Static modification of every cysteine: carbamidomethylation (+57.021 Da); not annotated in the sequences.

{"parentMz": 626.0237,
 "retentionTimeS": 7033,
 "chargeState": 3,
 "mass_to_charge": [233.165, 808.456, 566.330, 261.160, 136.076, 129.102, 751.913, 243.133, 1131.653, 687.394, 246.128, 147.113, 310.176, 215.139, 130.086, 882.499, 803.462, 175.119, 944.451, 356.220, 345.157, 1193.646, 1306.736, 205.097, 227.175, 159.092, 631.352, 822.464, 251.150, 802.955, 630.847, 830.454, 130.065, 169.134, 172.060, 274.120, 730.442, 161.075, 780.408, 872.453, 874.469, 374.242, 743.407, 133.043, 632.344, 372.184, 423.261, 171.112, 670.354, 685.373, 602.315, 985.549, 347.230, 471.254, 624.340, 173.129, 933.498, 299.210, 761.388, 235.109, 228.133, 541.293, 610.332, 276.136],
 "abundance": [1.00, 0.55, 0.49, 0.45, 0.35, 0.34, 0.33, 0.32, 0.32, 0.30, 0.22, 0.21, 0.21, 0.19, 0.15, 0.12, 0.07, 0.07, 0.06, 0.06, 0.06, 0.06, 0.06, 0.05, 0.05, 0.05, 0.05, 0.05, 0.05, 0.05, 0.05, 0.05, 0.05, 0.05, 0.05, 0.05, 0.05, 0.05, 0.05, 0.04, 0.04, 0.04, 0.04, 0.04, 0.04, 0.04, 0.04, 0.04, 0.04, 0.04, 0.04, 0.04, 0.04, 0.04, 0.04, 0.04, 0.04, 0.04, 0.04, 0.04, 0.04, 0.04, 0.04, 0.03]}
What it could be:
1) LFLELEPQLRDVLYK (confidence 99%)
PTMs: none
Monoisotopic mass: 1875.0506 Da
Explained intensity: 71%
Bond coverage: 8 of 14
Precursor neutral mass: 1875.049 Da
Order not fixed by the main ion series: L1-F2, P7-V12
Peak labels:
  147.11 y1
  310.18 y2
  423.26 y3
  1131.65 y9
  566.33 y9(2+)
  630.85 y10(2+)
  687.39 y11(2+)
  751.91 y12(2+)
  808.46 y13(2+)
  261.16 b2
  374.24 b3
  129.10 y1-18
  130.09 y1-17
  743.41 y12-17(2+)
  233.17 a2
  215.14 int LE-28
  243.13 int LE
  356.22 int LEL
  610.33 int PQLRD
  136.08 imm(Y)
  631.35 y10(2+) 13C

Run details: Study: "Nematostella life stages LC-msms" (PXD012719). The sample material stems from Nematostella vectensis. The protease used was trypsin. Instrument: Q Exactive; fragmentation: HCD.